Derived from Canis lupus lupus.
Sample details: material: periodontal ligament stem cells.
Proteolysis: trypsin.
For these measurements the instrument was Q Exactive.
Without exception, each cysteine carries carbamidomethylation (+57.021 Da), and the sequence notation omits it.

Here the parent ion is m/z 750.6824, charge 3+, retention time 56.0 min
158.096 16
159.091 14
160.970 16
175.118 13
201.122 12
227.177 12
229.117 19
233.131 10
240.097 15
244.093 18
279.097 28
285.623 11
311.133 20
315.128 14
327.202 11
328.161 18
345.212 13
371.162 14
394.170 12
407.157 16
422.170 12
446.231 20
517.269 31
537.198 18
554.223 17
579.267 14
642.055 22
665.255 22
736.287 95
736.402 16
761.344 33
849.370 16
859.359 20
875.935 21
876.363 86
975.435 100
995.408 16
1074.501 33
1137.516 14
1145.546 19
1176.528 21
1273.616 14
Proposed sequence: (-17.03)-QFYDQALQQAVVDDEANNAK, probability 99%
Formula: C97H144N26O36
Bond coverage: 13 of 19
Order not fixed by the main ion series: Q1-Y3, D14-E15, N17-K20
Matched peaks: 446.231 (y(4)) | 517.269 (y(5)) | 761.344 (y(7)) | 876.363 (y(8)) | 975.435 (y(9)) | 1074.501 (y(10)) | 1145.546 (y(11)) | 1273.616 (y(12)) | 422.170 (b(3)) | 537.198 (b(4)) | 665.255 (b(5)) | 736.287 (b(6)) | 849.370 (b(7)) | 1176.528 (b(10)) | 201.122 (y(2)-NH3) | 859.359 (y(8)-NH3) | 394.170 (a(3)) | 244.093 (int(DQ)) | 279.097 (int(YD)) | 315.128 (int(DQA)) | 328.161 (int(QQA)) | 407.157 (int(YDQ)) | 554.223 (int(FYDQ))